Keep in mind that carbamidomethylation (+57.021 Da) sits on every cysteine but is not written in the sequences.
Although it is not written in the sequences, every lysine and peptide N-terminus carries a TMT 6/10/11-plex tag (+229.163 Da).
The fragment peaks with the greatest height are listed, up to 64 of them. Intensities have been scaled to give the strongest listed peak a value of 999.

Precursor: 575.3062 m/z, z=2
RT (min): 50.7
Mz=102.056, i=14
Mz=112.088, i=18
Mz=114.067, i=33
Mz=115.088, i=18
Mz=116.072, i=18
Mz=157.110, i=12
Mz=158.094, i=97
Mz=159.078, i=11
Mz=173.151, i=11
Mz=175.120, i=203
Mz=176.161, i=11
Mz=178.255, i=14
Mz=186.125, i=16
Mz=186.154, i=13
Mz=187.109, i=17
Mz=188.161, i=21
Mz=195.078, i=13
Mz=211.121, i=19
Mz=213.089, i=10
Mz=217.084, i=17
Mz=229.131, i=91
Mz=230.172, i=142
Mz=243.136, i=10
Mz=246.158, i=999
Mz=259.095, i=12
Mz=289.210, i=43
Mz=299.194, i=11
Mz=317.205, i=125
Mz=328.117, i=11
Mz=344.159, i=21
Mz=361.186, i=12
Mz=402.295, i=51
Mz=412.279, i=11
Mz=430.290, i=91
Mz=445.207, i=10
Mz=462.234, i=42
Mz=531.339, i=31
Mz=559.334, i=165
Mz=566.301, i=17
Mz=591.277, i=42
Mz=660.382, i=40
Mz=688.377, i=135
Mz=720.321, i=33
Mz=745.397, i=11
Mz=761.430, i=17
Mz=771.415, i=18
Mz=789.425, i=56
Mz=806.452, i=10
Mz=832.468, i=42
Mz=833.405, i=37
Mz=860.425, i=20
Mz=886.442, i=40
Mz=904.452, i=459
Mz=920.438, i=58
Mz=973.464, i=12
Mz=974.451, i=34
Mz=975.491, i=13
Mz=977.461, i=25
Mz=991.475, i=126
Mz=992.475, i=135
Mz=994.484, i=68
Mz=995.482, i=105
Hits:
#1 SIEETDAR 99%
Formula: C44[13C]4H81N12[15N]O19 | Backbone bonds with an ion: 7 of 7 | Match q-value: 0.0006 | Residues the ladder does not order: none
Fragment ions:
Mz=102.056, i=14, id=immonium E
Mz=112.088, i=18, id=immonium R-NH3
Mz=114.067, i=33, id=?
Mz=115.088, i=18, id=?
Mz=116.072, i=18, id=?
Mz=157.110, i=12, id=y1-H2O
Mz=158.094, i=97, id=y1-NH3
Mz=159.078, i=11, id=?
Mz=173.151, i=11, id=?
Mz=175.120, i=203, id=y1
Mz=176.161, i=11, id=?
Mz=178.255, i=14, id=?
Mz=186.125, i=16, id=?
Mz=186.154, i=13, id=?
Mz=187.109, i=17, id=?
Mz=188.161, i=21, id=?
Mz=195.078, i=13, id=?
Mz=211.121, i=19, id=?
Mz=213.089, i=10, id=?
Mz=217.084, i=17, id=internal TD
Mz=229.131, i=91, id=y2-NH3
Mz=230.172, i=142, id=cleaved tag
Mz=243.136, i=10, id=internal IE
Mz=246.158, i=999, id=y2
Mz=259.095, i=12, id=internal EE
Mz=289.210, i=43, id=a1
Mz=299.194, i=11, id=?
Mz=317.205, i=125, id=b1
Mz=328.117, i=11, id=?
Mz=344.159, i=21, id=y3-NH3
Mz=361.186, i=12, id=y3
Mz=402.295, i=51, id=a2
Mz=412.279, i=11, id=b2-H2O
Mz=430.290, i=91, id=b2
Mz=445.207, i=10, id=y4-NH3
Mz=462.234, i=42, id=y4
Mz=531.339, i=31, id=a3
Mz=559.334, i=165, id=b3
Mz=566.301, i=17, id=prec-H2O^2+
Mz=591.277, i=42, id=y5
Mz=660.382, i=40, id=a4
Mz=688.377, i=135, id=b4
Mz=720.321, i=33, id=y6
Mz=745.397, i=11, id=?
Mz=761.430, i=17, id=a5
Mz=771.415, i=18, id=b5-H2O
Mz=789.425, i=56, id=b5
Mz=806.452, i=10, id=?
Mz=832.468, i=42, id=?
Mz=833.405, i=37, id=y7
Mz=860.425, i=20, id=?
Mz=886.442, i=40, id=b6-H2O
Mz=904.452, i=459, id=b6
Mz=920.438, i=58, id=?
Mz=973.464, i=12, id=?
Mz=974.451, i=34, id=?
Mz=975.491, i=13, id=b7
Mz=977.461, i=25, id=?
Mz=991.475, i=126, id=?
Mz=992.475, i=135, id=?
Mz=994.484, i=68, id=?
Mz=995.482, i=105, id=?

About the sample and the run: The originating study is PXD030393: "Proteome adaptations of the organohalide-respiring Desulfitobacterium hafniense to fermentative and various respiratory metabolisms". The sample was obtained from Desulfitobacterium hafniense DCB-2. Sample details: strain: DCB-2; material: cells; extract: OFF-Gel peptide fraction; fraction: 01. The digest was prepared with trypsin. Instrument and fragmentation method: Orbitrap Fusion Lumos, HCD.